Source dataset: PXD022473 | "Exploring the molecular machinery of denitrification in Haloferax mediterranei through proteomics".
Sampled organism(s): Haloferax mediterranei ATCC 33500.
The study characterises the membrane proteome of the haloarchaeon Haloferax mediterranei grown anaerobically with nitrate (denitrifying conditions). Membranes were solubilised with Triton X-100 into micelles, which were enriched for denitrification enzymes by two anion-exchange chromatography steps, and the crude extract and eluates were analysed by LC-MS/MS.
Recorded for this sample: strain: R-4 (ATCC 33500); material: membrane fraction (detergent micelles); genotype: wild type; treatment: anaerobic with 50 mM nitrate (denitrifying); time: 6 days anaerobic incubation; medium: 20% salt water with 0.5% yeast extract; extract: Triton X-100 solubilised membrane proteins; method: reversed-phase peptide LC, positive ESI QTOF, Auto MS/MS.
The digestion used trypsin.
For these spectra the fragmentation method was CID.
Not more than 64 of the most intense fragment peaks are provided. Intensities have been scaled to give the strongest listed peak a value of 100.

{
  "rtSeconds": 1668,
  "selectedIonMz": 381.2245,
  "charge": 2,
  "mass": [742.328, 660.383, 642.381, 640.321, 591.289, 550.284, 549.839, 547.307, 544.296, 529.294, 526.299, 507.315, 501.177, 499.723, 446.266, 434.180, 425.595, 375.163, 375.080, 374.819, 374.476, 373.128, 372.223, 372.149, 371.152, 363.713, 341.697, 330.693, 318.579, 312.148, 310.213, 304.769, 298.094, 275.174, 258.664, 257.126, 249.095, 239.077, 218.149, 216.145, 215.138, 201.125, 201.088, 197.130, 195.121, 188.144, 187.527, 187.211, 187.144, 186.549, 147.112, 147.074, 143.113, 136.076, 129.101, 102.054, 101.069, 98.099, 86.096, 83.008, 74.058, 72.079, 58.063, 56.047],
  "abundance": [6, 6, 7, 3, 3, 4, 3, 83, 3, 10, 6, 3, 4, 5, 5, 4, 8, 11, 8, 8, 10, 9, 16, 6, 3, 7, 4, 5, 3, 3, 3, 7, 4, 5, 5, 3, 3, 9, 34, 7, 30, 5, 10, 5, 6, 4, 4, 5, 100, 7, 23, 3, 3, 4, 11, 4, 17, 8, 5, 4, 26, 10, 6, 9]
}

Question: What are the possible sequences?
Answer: TLTIDAK (prob. 99%)

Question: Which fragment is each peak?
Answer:
- immonium T, 74.058
- immonium L/I, 86.096
- y(1)-H2O, 129.101
- y(1), 147.112
- a(2), 187.144
- b(2)-H2O, 197.130
- y(2)-NH3, 201.125
- b(2), 215.138
- y(2), 218.149
- parent-H2O++, 372.223
- y(4), 446.266
- y(5)-H2O, 529.294
- b(5), 544.296
- y(5), 547.307
- y(6)-H2O, 642.381
- y(6), 660.383

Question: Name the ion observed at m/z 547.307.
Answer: m/z 547.307 represents y(5), namely the last 5 residues (TIDAK), charge 1+.

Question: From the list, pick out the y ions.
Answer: y1, y2, y4, y5 and y6.

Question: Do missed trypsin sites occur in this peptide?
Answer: Missed cleavages: none.

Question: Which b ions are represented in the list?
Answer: b2 and b5.